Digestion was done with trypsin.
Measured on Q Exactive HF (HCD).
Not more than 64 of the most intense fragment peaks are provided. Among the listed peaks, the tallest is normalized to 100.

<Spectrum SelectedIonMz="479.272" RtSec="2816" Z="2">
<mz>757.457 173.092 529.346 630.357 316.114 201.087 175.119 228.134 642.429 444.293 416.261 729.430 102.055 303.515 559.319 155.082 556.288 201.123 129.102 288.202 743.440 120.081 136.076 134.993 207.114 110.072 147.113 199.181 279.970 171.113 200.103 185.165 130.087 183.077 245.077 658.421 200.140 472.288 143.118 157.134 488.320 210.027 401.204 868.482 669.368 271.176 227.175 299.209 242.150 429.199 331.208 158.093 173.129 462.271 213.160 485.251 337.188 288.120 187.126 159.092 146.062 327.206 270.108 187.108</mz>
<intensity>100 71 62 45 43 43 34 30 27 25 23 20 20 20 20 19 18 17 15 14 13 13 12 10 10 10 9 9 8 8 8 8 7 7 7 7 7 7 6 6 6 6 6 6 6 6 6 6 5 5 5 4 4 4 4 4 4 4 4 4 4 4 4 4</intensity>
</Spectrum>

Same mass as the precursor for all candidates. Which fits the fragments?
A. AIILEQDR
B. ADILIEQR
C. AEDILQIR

C, peptide AEDILQIR. Matches among the b and y ions: 1 for A, 1 for B and 9 for C.

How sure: 0.99
Peaks accounted for: 102.055 is Imm-E; 158.093 is y1-17; 173.092 is a2; 175.119 is y1; 183.077 is b2-18; 199.181 is internal IL-28; 201.087 is b2; 227.175 is internal IL; 242.150 is internal LQ; 245.077 is internal ED; 271.176 is y2-17; 288.120 is a3; 288.202 is y2; 316.114 is b3; 401.204 is a4; 416.261 is y3; 429.199 is b4; 529.346 is y4; 642.429 is y5; 757.457 is y6; 868.482 is y7-18